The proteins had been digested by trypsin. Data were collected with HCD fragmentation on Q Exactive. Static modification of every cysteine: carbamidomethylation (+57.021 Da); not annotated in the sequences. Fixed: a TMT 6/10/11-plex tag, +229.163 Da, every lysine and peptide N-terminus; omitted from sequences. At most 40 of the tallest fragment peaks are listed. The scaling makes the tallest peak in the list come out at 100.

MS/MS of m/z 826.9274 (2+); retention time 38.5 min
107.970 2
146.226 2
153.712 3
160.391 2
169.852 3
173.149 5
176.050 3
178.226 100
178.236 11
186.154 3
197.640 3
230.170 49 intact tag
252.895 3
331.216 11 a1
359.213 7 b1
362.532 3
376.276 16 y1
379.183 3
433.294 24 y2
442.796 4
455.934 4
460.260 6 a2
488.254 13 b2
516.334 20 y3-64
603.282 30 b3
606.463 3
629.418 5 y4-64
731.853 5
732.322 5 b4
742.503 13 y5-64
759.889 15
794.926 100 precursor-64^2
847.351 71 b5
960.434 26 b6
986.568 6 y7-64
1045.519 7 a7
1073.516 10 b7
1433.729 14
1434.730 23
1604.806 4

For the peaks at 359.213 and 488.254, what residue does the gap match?
A residue mass of 129.043, that of glutamate (E), matches the observed gap of 129.041.

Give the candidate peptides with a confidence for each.
EEDEDLLM(ox)GK [0.99]

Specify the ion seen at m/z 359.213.
m/z 359.213 represents b1, namely the first residue (E), charge 1+.

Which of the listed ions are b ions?
b1, b2, b3, b4, b5, b6 and b7.

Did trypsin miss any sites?
No, none.